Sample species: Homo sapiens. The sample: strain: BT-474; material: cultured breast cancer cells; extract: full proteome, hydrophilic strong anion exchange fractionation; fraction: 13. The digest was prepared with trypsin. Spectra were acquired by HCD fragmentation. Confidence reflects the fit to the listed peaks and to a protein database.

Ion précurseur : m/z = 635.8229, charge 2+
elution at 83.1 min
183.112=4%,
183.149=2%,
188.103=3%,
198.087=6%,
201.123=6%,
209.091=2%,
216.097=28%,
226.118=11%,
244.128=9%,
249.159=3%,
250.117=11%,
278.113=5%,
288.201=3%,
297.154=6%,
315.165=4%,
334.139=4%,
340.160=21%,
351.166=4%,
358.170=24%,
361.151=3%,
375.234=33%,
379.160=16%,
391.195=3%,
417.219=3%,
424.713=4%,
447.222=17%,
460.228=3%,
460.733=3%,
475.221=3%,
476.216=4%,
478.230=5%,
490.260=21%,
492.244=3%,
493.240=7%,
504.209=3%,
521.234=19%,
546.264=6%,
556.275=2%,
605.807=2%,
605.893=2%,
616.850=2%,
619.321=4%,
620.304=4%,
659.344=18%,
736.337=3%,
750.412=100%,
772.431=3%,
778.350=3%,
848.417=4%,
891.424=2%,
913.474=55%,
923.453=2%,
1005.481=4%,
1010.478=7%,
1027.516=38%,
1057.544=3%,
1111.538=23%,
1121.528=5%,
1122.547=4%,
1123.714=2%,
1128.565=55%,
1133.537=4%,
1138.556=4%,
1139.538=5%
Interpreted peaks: 288.201: y2 +LR, 375.234: y3 +S, 490.260: y4 +D, 750.412: y6 +IF, 913.474: y7 +Y, 1027.516: y8 +N, 1128.565: y9 +T, 244.128: b2 +(+43.01)-VT, 358.170: b3 +N, 521.234: b4 +Y, 619.321: y5-H2O, 620.304: y5-NH3, 1111.538: y9-NH3, 556.275: y9-NH3 2+, 226.118: b2-H2O, 340.160: b3-H2O, 504.209: b4-NH3, 493.240: a4, 183.112: int(SL-H2O), 188.103: int(TN-CO), 198.087: int(TN-H2O), 201.123: int(SL), 216.097: int(TN), 250.117: int(NY-CO), 278.113: int(NY), 361.151: int(TNY-H2O), 379.160: int(TNY), 391.195: int(NYI), 492.244: int(TNYI)
Proposed sequence: (+43.01)-VTNYIFDSLR (prob. 99%)
PTMs: carbamylation on the N-terminus
Molecular formula: C57H87N15O18
Theoretical neutral mass: 1269.6354 Da
Mass error: -3.2 ppm
Matched intensity: 77%
Backbone bonds with an ion: 7 of 9
Source protein: TBC1 domain family member 15 (TBC1D15, Q8TC07)
Taxon: Homo sapiens
Measured neutral mass: 1269.631 Da
Residues whose order the peaks leave open: I5-F6, L9-R10